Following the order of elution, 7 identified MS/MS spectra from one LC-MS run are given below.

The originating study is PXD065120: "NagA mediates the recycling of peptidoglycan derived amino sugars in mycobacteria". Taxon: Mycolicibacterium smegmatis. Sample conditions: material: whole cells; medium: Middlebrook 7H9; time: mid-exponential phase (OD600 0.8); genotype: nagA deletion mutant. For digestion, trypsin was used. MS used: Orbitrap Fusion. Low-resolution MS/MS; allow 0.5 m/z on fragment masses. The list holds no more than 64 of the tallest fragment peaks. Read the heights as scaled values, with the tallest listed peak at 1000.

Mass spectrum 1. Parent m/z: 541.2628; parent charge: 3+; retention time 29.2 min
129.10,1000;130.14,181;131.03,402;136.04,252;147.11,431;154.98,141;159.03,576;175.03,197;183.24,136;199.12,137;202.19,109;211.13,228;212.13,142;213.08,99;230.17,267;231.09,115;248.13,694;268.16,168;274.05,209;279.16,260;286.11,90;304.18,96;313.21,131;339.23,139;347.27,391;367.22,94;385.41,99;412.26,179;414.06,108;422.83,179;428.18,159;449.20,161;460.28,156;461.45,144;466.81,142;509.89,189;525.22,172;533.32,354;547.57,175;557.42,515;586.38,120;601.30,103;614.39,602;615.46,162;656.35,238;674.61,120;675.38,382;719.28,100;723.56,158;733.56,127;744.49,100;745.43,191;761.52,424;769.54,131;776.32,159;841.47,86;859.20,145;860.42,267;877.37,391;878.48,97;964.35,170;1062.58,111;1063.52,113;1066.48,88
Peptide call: TGDGTKDSDMGPLVTK (0.99)
Calculated mass: 1620.7665 Da
Share of listed intensity explained: 51%
Source protein: methylmalonate-semialdehyde dehydrogenase (CoA acylating) (MSMEI_2387, I7FBH2)
Location: 311-326
Observed mass: 1620.767 Da
Peak annotations:
129.10,1000 = y1-H2O;130.14,181 = ?;131.03,402 = a2;136.04,252 = ?;147.11,431 = y1;154.98,141 = ?;159.03,576 = b2;175.03,197 = ?;183.24,136 = ?;199.12,137 = ?;202.19,109 = ?;211.13,228 = ?;212.13,142 = ?;213.08,99 = ?;230.17,267 = y2-H2O;231.09,115 = ?;248.13,694 = y2;268.16,168 = ?;274.05,209 = b3;279.16,260 = y5++;286.11,90 = ?;304.18,96 = ?;313.21,131 = ?;339.23,139 = ?;347.27,391 = y3;367.22,94 = ?;385.41,99 = ?;412.26,179 = ?;414.06,108 = ?;422.83,179 = ?;428.18,159 = ?;449.20,161 = ?;460.28,156 = y4;461.45,144 = ?;466.81,142 = ?;509.89,189 = ?;525.22,172 = ?;533.32,354 = b11++;547.57,175 = ?;557.42,515 = y5;586.38,120 = ?;601.30,103 = ?;614.39,602 = y6;615.46,162 = y6 isotope;656.35,238 = ?;674.61,120 = ?;675.38,382 = ?;719.28,100 = ?;723.56,158 = ?;733.56,127 = ?;744.49,100 = ?;745.43,191 = y7;761.52,424 = ?;769.54,131 = ?;776.32,159 = ?;841.47,86 = ?;859.20,145 = ?;860.42,267 = y8;877.37,391 = b9;878.48,97 = b9 isotope;964.35,170 = ?;1062.58,111 = y10;1063.52,113 = ?;1066.48,88 = ?

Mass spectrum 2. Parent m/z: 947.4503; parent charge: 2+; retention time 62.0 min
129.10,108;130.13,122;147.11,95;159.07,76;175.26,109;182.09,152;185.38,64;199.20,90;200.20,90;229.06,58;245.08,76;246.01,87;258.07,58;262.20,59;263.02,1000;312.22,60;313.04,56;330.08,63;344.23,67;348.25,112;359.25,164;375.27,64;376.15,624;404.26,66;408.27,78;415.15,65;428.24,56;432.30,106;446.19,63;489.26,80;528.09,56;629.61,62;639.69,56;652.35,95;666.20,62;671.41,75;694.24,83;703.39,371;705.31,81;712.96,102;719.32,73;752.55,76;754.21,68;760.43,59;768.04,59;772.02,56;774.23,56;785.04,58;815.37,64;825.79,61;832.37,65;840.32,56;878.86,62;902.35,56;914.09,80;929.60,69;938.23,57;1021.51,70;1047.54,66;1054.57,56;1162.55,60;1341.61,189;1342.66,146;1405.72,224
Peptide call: DM[Oxidation]ILPM[Oxidation]NSGAEAVESGIK (0.90)
Calculated mass: 1892.8860 Da
Share of listed intensity explained: 48%
Observed mass: 1892.886 Da
Peak annotations:
129.10,108 = y1-H2O;130.13,122 = y1-NH3;147.11,95 = y1;159.07,76 = ?;175.26,109 = ?;182.09,152 = ?;185.38,64 = ?;199.20,90 = ?;200.20,90 = ?;229.06,58 = ?;245.08,76 = b2-H2O;246.01,87 = b2-NH3;258.07,58 = ?;262.20,59 = ?;263.02,1000 = b2;312.22,60 = ?;313.04,56 = ?;330.08,63 = ?;344.23,67 = ?;348.25,112 = a3;359.25,164 = ?;375.27,64 = ?;376.15,624 = b3;404.26,66 = y4;408.27,78 = ?;415.15,65 = ?;428.24,56 = ?;432.30,106 = ?;446.19,63 = ?;489.26,80 = b4;528.09,56 = ?;629.61,62 = ?;639.69,56 = ?;652.35,95 = ?;666.20,62 = ?;671.41,75 = ?;694.24,83 = y14-H2O++;703.39,371 = y7;705.31,81 = a6;712.96,102 = ?;719.32,73 = ?;752.55,76 = ?;754.21,68 = ?;760.43,59 = ?;768.04,59 = ?;772.02,56 = ?;774.23,56 = ?;785.04,58 = ?;815.37,64 = y8-NH3;825.79,61 = ?;832.37,65 = y8;840.32,56 = ?;878.86,62 = ?;902.35,56 = ?;914.09,80 = ?;929.60,69 = ?;938.23,57 = ?;1021.51,70 = ?;1047.54,66 = y11;1054.57,56 = ?;1162.55,60 = ?;1341.61,189 = ?;1342.66,146 = ?;1405.72,224 = y14

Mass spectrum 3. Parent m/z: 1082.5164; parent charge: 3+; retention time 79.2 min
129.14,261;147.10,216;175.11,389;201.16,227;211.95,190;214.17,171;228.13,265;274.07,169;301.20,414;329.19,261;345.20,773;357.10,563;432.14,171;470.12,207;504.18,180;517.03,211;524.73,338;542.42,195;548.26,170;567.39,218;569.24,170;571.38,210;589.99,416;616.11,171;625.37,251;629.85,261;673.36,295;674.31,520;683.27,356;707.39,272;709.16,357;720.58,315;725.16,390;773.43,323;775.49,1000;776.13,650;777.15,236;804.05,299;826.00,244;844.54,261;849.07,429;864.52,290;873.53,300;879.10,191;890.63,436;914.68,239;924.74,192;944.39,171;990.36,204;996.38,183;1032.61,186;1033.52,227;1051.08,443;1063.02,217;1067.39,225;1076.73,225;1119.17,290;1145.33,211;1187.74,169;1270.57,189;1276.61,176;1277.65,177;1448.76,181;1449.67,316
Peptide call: ASAAVEHGDTHTVSADFTPGSDTFAVTLDGLR (0.90)
Calculated mass: 3244.5273 Da
Share of listed intensity explained: 30%
Observed mass: 3244.527 Da
Peak annotations:
129.14,261 = ?;147.10,216 = ?;175.11,389 = y1;201.16,227 = ?;211.95,190 = ?;214.17,171 = ?;228.13,265 = ?;274.07,169 = ?;301.20,414 = b4;329.19,261 = ?;345.20,773 = y3;357.10,563 = ?;432.14,171 = ?;470.12,207 = b10++;504.18,180 = ?;517.03,211 = ?;524.73,338 = ?;542.42,195 = ?;548.26,170 = ?;567.39,218 = ?;569.24,170 = ?;571.38,210 = ?;589.99,416 = ?;616.11,171 = ?;625.37,251 = ?;629.85,261 = ?;673.36,295 = ?;674.31,520 = y6;683.27,356 = ?;707.39,272 = ?;709.16,357 = ?;720.58,315 = ?;725.16,390 = ?;773.43,323 = y7;775.49,1000 = b16++;776.13,650 = ?;777.15,236 = ?;804.05,299 = ?;826.00,244 = ?;844.54,261 = y8;849.07,429 = y16++ or b17++;864.52,290 = ?;873.53,300 = ?;879.10,191 = ?;890.63,436 = b18-H2O++;914.68,239 = ?;924.74,192 = ?;944.39,171 = ?;990.36,204 = ?;996.38,183 = ?;1032.61,186 = ?;1033.52,227 = ?;1051.08,443 = ?;1063.02,217 = ?;1067.39,225 = ?;1076.73,225 = ?;1119.17,290 = b23-H2O++;1145.33,211 = ?;1187.74,169 = ?;1270.57,189 = ?;1276.61,176 = b13;1277.65,177 = y12-NH3 or b26-H2O++;1448.76,181 = y14;1449.67,316 = ?

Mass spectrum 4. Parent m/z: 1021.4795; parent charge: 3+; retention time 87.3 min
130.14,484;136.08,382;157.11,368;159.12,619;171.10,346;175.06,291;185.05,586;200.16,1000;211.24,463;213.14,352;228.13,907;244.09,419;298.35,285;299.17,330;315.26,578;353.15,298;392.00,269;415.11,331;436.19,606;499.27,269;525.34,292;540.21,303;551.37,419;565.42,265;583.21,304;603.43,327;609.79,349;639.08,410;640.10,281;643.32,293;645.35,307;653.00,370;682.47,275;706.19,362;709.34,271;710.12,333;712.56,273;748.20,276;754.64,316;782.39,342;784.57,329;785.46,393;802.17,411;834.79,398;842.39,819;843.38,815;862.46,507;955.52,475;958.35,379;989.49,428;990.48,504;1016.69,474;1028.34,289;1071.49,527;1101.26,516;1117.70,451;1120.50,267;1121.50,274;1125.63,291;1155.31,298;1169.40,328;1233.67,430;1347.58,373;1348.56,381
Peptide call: NLSPHGGDKPTGDLAAAIDDQFGSFDNFR (0.90)
Calculated mass: 3061.4166 Da
Share of listed intensity explained: 31%
Source protein: Superoxide dismutase (MSMEG_6636, A0R6Q7)
Location: 82-110
Observed mass: 3061.417 Da
Peak annotations:
130.14,484 = ?;136.08,382 = ?;157.11,368 = y1-H2O;159.12,619 = ?;171.10,346 = ?;175.06,291 = y1;185.05,586 = ?;200.16,1000 = a2;211.24,463 = ?;213.14,352 = ?;228.13,907 = b2;244.09,419 = ?;298.35,285 = b3-NH3;299.17,330 = ?;315.26,578 = b3;353.15,298 = ?;392.00,269 = ?;415.11,331 = ?;436.19,606 = y3;499.27,269 = ?;525.34,292 = ?;540.21,303 = ?;551.37,419 = y4;565.42,265 = ?;583.21,304 = ?;603.43,327 = ?;609.79,349 = ?;639.08,410 = b13++;640.10,281 = ?;643.32,293 = ?;645.35,307 = ?;653.00,370 = ?;682.47,275 = ?;706.19,362 = ?;709.34,271 = ?;710.12,333 = ?;712.56,273 = ?;748.20,276 = ?;754.64,316 = ?;782.39,342 = ?;784.57,329 = ?;785.46,393 = y6;802.17,411 = y14++ or b17++;834.79,398 = ?;842.39,819 = y7;843.38,815 = ?;862.46,507 = ?;955.52,475 = ?;958.35,379 = ?;989.49,428 = y8;990.48,504 = ?;1016.69,474 = ?;1028.34,289 = ?;1071.49,527 = ?;1101.26,516 = ?;1117.70,451 = y9;1120.50,267 = ?;1121.50,274 = ?;1125.63,291 = ?;1155.31,298 = ?;1169.40,328 = ?;1233.67,430 = ?;1347.58,373 = y11;1348.56,381 = y11 isotope

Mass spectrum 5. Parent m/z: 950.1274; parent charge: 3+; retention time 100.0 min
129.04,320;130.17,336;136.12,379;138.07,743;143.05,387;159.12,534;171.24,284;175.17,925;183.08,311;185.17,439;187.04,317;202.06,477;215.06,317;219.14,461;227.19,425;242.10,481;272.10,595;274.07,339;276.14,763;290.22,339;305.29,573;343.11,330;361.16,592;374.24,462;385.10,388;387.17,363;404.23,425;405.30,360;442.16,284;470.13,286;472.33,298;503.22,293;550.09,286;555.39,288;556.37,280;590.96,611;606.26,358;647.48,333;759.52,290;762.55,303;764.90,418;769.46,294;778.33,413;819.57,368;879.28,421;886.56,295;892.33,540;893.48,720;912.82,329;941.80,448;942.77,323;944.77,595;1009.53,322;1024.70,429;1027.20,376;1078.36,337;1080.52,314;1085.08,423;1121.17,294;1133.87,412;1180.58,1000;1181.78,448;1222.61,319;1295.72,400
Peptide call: AM[Oxidation]GIEYDAVGGLTMGADPLAHGVAMVTGK (0.90)
Calculated mass: 2847.3605 Da
Share of listed intensity explained: 23%
Source protein: Orotate phosphoribosyltransferase (pyrE, I7GB03)
Location: 67-95
Observed mass: 2847.360 Da
Peak annotations:
129.04,320 = y1-H2O;130.17,336 = ?;136.12,379 = Y immonium;138.07,743 = ?;143.05,387 = ?;159.12,534 = ?;171.24,284 = ?;175.17,925 = ?;183.08,311 = ?;185.17,439 = ?;187.04,317 = ?;202.06,477 = ?;215.06,317 = ?;219.14,461 = b2;227.19,425 = ?;242.10,481 = ?;272.10,595 = ?;274.07,339 = ?;276.14,763 = b3;290.22,339 = ?;305.29,573 = y3;343.11,330 = ?;361.16,592 = ?;374.24,462 = ?;385.10,388 = ?;387.17,363 = ?;404.23,425 = y4;405.30,360 = ?;442.16,284 = ?;470.13,286 = ?;472.33,298 = ?;503.22,293 = ?;550.09,286 = ?;555.39,288 = ?;556.37,280 = ?;590.96,611 = ?;606.26,358 = y6;647.48,333 = ?;759.52,290 = ?;762.55,303 = y8;764.90,418 = ?;769.46,294 = ?;778.33,413 = ?;819.57,368 = ?;879.28,421 = ?;886.56,295 = ?;892.33,540 = ?;893.48,720 = ?;912.82,329 = ?;941.80,448 = ?;942.77,323 = ?;944.77,595 = ?;1009.53,322 = ?;1024.70,429 = ?;1027.20,376 = y22++;1078.36,337 = ?;1080.52,314 = b11;1085.08,423 = ?;1121.17,294 = ?;1133.87,412 = ?;1180.58,1000 = y12;1181.78,448 = y12 isotope;1222.61,319 = ?;1295.72,400 = y13

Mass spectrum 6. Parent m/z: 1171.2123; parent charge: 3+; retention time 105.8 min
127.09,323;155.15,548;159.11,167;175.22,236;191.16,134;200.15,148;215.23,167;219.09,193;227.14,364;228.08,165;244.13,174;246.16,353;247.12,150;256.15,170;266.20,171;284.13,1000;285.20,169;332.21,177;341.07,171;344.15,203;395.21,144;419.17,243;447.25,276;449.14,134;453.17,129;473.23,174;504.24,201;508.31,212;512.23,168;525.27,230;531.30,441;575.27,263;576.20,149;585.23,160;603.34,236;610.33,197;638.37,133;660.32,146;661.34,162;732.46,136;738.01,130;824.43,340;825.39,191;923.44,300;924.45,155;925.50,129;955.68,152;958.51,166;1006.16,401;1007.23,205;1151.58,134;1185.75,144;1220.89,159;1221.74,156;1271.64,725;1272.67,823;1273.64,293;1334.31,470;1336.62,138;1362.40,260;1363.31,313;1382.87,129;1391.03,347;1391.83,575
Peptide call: GPEYGVEGGPEANEDRYIEIWNLVFMQNER (0.90)
Calculated mass: 3510.6150 Da
Share of listed intensity explained: 39%
Source protein: Alanine--tRNA ligase (alaS, A0QWQ4)
Location: 179-208
Observed mass: 3510.615 Da
Peak annotations:
127.09,323 = a2;155.15,548 = b2;159.11,167 = W immonium;175.22,236 = y1;191.16,134 = ?;200.15,148 = ?;215.23,167 = ?;219.09,193 = ?;227.14,364 = ?;228.08,165 = ?;244.13,174 = ?;246.16,353 = ?;247.12,150 = ?;256.15,170 = a3;266.20,171 = b3-H2O;284.13,1000 = b3;285.20,169 = ?;332.21,177 = ?;341.07,171 = ?;344.15,203 = ?;395.21,144 = ?;419.17,243 = ?;447.25,276 = b4;449.14,134 = ?;453.17,129 = ?;473.23,174 = ?;504.24,201 = b5;508.31,212 = ?;512.23,168 = ?;525.27,230 = ?;531.30,441 = ?;575.27,263 = ?;576.20,149 = ?;585.23,160 = b6-H2O;603.34,236 = b6;610.33,197 = ?;638.37,133 = ?;660.32,146 = y5-NH3;661.34,162 = ?;732.46,136 = b7;738.01,130 = ?;824.43,340 = y6;825.39,191 = y6 isotope;923.44,300 = y7;924.45,155 = y7 isotope;925.50,129 = ?;955.68,152 = ?;958.51,166 = b18-H2O++;1006.16,401 = y15++;1007.23,205 = ?;1151.58,134 = ?;1185.75,144 = ?;1220.89,159 = y19++;1221.74,156 = ?;1271.64,725 = ?;1272.67,823 = ?;1273.64,293 = ?;1334.31,470 = ?;1336.62,138 = y10;1362.40,260 = y22++;1363.31,313 = ?;1382.87,129 = ?;1391.03,347 = y23++;1391.83,575 = ?

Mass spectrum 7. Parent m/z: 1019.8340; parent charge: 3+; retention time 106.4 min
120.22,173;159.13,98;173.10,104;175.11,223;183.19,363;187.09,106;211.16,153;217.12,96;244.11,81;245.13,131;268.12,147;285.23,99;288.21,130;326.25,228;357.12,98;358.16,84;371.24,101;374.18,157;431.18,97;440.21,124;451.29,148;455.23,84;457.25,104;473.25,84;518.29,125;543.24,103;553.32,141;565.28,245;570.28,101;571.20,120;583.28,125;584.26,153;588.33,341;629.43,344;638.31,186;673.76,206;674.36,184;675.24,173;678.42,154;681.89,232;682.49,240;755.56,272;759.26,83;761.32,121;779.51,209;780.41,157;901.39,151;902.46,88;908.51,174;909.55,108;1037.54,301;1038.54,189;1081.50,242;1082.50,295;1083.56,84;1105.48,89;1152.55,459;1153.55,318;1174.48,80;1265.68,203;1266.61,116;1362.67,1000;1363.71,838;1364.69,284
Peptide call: ATLGNMSPEFGSTAAIFPIDEETINYLR (0.99)
Calculated mass: 3056.4801 Da
Share of listed intensity explained: 56%
Source protein: Aconitate hydratase A (acnA, A0QX20)
Location: 300-327
Observed mass: 3056.480 Da
Peak annotations:
120.22,173 = F immonium;159.13,98 = ?;173.10,104 = b2;175.11,223 = y1;183.19,363 = ?;187.09,106 = ?;211.16,153 = ?;217.12,96 = ?;244.11,81 = ?;245.13,131 = ?;268.12,147 = b3-H2O;285.23,99 = ?;288.21,130 = y2;326.25,228 = ?;357.12,98 = ?;358.16,84 = ?;371.24,101 = ?;374.18,157 = ?;431.18,97 = ?;440.21,124 = b5-NH3;451.29,148 = y3;455.23,84 = ?;457.25,104 = b5;473.25,84 = ?;518.29,125 = ?;543.24,103 = ?;553.32,141 = ?;565.28,245 = y4;570.28,101 = b6-H2O;571.20,120 = ?;583.28,125 = ?;584.26,153 = ?;588.33,341 = b6;629.43,344 = ?;638.31,186 = ?;673.76,206 = ?;674.36,184 = ?;675.24,173 = ?;678.42,154 = y5;681.89,232 = y11++;682.49,240 = ?;755.56,272 = y12++;759.26,83 = ?;761.32,121 = ?;779.51,209 = y6;780.41,157 = ?;901.39,151 = b9;902.46,88 = b9 isotope;908.51,174 = y7;909.55,108 = y7 isotope;1037.54,301 = y8;1038.54,189 = y8 isotope;1081.50,242 = ?;1082.50,295 = ?;1083.56,84 = ?;1105.48,89 = b11;1152.55,459 = y9;1153.55,318 = y9 isotope;1174.48,80 = b12-H2O;1265.68,203 = y10;1266.61,116 = y10 isotope;1362.67,1000 = y11;1363.71,838 = y11 isotope;1364.69,284 = ?